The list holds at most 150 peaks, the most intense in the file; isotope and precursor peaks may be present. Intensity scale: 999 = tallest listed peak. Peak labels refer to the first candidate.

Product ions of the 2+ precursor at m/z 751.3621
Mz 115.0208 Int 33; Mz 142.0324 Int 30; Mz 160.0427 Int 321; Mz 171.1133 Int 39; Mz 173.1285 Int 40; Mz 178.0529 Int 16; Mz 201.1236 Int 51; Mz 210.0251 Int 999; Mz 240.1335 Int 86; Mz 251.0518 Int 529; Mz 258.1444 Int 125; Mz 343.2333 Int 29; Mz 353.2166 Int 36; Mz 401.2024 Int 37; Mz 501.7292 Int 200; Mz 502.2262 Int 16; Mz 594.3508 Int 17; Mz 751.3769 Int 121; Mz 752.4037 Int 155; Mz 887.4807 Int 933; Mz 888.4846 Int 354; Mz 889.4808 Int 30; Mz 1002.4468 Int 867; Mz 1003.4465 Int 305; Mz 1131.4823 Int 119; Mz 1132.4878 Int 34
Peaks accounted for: 1002.4468 y10, 501.7292 y10^2, 1131.4823 y11, 171.1133 b2, 258.1444 b3, 240.1335 b3-H2O, 353.2166 b4-H2O, 401.2024 ASIE internal, 502.2262 y10^2+i, 1003.4465 y10+i, 1132.4878 y11+i
Proposed peptide: VASIEPGASAEDAER (90%)
PTMs: none
Elemental formula: C61H100N18O26
Calculated mass: 1500.7056 Da
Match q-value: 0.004
Protein match: Formimidoylglutamate deiminase (hutF, Q88CZ3)
Order not fixed by the main ion series: V1-A2, P6-R15

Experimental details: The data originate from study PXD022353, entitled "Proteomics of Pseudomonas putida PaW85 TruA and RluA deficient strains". The sample comes from Pseudomonas putida KT2440. Protein digestion was performed with trypsin. The mass spectrometer was LTQ Orbitrap XL.